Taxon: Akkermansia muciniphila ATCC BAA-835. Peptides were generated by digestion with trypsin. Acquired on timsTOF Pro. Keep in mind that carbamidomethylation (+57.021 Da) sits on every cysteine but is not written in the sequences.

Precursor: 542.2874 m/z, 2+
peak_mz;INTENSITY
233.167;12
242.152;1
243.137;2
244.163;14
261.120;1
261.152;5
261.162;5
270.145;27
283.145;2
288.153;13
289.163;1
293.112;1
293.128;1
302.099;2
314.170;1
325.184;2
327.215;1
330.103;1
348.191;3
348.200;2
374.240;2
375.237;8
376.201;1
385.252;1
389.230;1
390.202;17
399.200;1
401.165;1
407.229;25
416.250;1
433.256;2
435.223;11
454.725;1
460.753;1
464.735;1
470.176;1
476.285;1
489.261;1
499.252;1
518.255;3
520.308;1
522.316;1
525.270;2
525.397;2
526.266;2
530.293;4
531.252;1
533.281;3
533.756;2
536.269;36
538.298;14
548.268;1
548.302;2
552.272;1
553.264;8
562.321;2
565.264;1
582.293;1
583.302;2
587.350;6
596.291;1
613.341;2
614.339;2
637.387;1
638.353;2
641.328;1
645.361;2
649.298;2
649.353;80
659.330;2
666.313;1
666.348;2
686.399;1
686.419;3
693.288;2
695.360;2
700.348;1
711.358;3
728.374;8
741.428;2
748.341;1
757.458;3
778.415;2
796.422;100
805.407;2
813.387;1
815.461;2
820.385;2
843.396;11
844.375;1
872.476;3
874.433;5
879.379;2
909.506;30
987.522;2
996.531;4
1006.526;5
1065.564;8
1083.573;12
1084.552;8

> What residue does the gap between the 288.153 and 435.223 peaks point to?
Subtraction gives 147.070, which matches the residue mass of phenylalanine (F) (147.068).

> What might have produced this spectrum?
SSLFIEYPK (0.99)

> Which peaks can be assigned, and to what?
244.163: y2
261.120: internal YP
270.145: b3-H2O
288.153: b3
293.112: internal EY
325.184: y5++
348.191: internal SLF
374.240: internal LFI
390.202: y3-NH3
407.229: y3
435.223: b4
518.255: y4-H2O
520.308: a5
530.293: b5-H2O
533.281: prec-H2O++
536.269: y4
548.302: b5
553.264: internal FIEY
649.353: y5
659.330: b6-H2O
778.415: y6-H2O
796.422: y6
909.506: y7
996.531: y8
1083.573: prec